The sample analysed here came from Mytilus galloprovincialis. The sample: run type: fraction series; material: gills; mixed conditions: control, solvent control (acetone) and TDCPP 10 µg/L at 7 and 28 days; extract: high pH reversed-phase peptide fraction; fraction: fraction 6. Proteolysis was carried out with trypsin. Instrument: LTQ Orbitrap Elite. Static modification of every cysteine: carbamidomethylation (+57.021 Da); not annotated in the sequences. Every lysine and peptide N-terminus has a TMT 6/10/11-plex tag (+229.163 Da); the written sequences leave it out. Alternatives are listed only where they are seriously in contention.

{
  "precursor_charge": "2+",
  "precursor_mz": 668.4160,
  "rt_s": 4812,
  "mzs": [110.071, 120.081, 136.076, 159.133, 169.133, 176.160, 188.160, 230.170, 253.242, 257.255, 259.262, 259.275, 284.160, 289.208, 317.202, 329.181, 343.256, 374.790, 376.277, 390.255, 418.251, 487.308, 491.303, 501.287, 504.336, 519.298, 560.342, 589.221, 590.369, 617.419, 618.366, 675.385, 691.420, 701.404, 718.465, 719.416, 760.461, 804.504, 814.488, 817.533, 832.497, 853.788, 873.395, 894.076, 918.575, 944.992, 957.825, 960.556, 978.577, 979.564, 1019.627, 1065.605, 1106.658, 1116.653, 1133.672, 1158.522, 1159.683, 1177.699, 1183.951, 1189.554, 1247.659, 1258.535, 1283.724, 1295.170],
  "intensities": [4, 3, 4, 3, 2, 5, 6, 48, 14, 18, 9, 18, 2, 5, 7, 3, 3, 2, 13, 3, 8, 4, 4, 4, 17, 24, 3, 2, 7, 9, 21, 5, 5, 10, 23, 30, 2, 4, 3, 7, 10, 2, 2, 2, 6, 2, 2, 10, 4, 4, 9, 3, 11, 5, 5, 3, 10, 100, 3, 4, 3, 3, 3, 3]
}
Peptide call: STTVLTQK
Assignment confidence: 75%
Measured neutral mass: 1334.817 Da
Fragment assignments:
230.17 cleaved tag
289.21 a1+
317.20 b1+
376.28 y1+
390.26 a2+
418.25 b2+
487.31 y2-NH3+
491.30 a3+
501.29 b3-H2O+
504.34 y2+
519.30 b3+
590.37 a4+
618.37 b4+
718.47 y4+
804.50 a6+
814.49 b6-H2O+
817.53 y5+
832.50 b6+
918.58 y6+
960.56 b7+
1019.63 y7+